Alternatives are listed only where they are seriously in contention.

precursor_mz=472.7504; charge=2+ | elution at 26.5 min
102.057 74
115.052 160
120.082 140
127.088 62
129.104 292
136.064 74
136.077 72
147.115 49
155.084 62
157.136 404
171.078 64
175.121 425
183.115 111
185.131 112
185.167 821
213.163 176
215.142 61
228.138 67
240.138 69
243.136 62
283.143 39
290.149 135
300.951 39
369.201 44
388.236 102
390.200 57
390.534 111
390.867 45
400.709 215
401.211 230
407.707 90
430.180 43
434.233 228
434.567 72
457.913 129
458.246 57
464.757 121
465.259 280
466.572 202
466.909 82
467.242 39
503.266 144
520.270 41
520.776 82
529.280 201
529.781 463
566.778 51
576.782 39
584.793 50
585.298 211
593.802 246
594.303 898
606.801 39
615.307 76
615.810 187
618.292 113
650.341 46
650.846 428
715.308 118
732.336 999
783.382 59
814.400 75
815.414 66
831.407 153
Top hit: LVNDDNVR - 99%
PTMs: none
Formula: C38H65N13O15
Precursor mass error: +14.7 ppm
Share of listed intensity explained: 29%
Bonds covered: 6 of 7
Source protein: ATP-binding protein (KIJ12_01820, A0A9Q3XSH8)
Residues: 230-237
Taxon: Leuconostoc gasicomitatum
Observed mass: 943.486 Da
Residues whose order the peaks leave open: N6-V7
Fragment ions: {"175.121": "y1", "388.236": "y3", "503.266": "y4", "618.292": "y5", "732.336": "y6", "831.407": "y7", "213.163": "b2", "715.308": "y6-NH3", "185.167": "a2"}

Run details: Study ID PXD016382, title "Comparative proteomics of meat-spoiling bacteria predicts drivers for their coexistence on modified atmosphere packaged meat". Experimental condition: material: bacterial cells; medium: meat simulation medium; time: exponential growth phase. The protein sample was treated with trypsin for digestion. MS/MS on Q Exactive HF-X, fragmentation by HCD.